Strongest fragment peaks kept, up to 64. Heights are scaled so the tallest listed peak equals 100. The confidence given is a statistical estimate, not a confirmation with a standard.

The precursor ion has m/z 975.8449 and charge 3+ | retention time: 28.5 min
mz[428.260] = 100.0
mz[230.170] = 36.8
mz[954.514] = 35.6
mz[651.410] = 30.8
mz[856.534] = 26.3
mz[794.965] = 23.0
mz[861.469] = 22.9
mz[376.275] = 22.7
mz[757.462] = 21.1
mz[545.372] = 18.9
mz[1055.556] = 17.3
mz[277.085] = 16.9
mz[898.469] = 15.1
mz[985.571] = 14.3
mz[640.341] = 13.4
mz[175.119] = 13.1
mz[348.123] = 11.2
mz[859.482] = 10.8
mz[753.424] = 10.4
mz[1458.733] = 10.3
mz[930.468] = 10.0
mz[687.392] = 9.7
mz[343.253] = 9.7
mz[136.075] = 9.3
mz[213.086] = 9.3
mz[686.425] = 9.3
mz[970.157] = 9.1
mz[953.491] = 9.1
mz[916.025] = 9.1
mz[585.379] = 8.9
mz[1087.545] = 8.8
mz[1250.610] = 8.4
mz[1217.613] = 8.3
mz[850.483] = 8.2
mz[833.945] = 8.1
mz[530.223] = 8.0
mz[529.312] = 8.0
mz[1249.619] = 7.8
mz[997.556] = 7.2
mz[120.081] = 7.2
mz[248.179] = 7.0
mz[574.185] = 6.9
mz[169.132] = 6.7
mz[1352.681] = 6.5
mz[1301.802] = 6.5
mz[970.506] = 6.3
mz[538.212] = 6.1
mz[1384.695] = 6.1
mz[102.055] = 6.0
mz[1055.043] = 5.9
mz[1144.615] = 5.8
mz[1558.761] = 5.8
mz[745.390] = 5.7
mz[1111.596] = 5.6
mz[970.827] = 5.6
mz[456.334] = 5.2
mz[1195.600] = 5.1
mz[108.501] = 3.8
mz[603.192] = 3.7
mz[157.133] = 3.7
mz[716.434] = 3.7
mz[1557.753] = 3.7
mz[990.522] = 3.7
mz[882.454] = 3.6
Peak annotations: 175.119 [y1], 428.260 [y4], 640.341 [y6], 753.424 [y7], 882.454 [y8], 953.491 [y9], 343.253 [b1], 687.392 [b4], 930.468 [b15++], 1249.619 [b21++], 954.514 [parent-CH4SO+++], 970.157 [parent-NH3+++], 102.055 [imm(E)], 230.170 [intact tag]
Matches:
1. (tmt)-LTQDRIEGM(ox)AGALEEIAELPDPVGR (0.90)
Mass error: +0.4 ppm | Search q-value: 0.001 | From protein: Gamma-glutamyl phosphate reductase (proA, A0A5P6ND61) | Residues: 77-101 | Organism: Qipengyuania flava | Stretches of unproven order: T2-D4, R5-E15, P20-D21, P22-G24

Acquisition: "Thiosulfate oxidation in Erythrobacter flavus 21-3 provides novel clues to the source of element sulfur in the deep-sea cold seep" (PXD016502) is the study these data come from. The sample material stems from Qipengyuania flava. The sample: strain: 21-3; genome: CP032228; material: cells; genotype: wild type; medium: 2216E marine broth in artificial seawater. The protease used was trypsin. Tandem mass spectra were obtained on Q Exactive Plus by means of HCD fragmentation.